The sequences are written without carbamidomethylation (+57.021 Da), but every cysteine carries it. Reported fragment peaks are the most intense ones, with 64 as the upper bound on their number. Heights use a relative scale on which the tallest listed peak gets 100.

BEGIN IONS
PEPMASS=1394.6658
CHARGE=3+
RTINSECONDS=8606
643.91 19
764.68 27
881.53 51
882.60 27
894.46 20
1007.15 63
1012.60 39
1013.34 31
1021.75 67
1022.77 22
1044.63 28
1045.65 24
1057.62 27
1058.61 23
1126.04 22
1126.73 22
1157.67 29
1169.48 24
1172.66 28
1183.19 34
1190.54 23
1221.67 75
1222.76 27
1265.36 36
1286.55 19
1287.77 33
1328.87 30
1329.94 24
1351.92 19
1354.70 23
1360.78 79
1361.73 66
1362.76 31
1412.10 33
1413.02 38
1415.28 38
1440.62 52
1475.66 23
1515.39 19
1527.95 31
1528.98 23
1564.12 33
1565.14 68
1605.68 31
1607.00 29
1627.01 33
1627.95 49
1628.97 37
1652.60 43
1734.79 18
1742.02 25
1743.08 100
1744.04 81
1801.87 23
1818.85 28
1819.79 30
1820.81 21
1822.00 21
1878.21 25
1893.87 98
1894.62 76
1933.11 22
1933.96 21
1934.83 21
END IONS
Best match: R[Label:13C(6)15N(4)]TAAEQVDYLEQLVDK[Label:13C(6)15N(2)]YPIITIEDGMDENDWDGWK[Label:13C(6)15N(2)]
How sure: secure
Other contenders: none
Monoisotopic mass: 4180.9786 Da
Mass error: -0.7 ppm
Intensity explained: 37%
Cleavages seen: 15 of 34
From protein: Enolase (eno, A6QF85)
Organism: Staphylococcus aureus
Order not shown by the fragments: R1-D8, Q12-L13, K16-I19, T21-E23, N29-K35
Matched peaks: b11²⁺ = 643.91, b13²⁺ = 764.68, b8 = 881.53, b8+i = 882.60, b9 = 1044.63, y8 = 1057.62, y8+i = 1058.61, b19²⁺ = 1126.04, b10 = 1157.67, y9 = 1172.66, y10-NH3 or b11 = 1286.55, b23²⁺ = 1354.70, y11 = 1360.78, y11+i = 1361.73, b24²⁺ = 1412.10, b25²⁺ = 1440.62, y12 = 1475.66, b13 = 1527.95, b13+i = 1528.98, b14 = 1627.01, b28²⁺ = 1627.95, b15 = 1742.02, y15-NH3 = 1801.87, y15 = 1818.85, y15+i = 1819.79, b16 or y31-H2O²⁺ = 1878.21

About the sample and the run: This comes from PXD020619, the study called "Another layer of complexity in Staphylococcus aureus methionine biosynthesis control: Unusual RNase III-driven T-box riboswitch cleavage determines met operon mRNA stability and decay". The sample under study is from Staphylococcus aureus subsp. aureus str. Newman. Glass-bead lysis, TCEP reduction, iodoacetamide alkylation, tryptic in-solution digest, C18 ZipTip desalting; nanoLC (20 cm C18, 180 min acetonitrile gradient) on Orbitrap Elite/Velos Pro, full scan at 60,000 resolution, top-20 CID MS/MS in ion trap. Peptides were generated by digestion with trypsin. Spectra were acquired by CID fragmentation. Expect fragment mass errors of up to 0.5 m/z.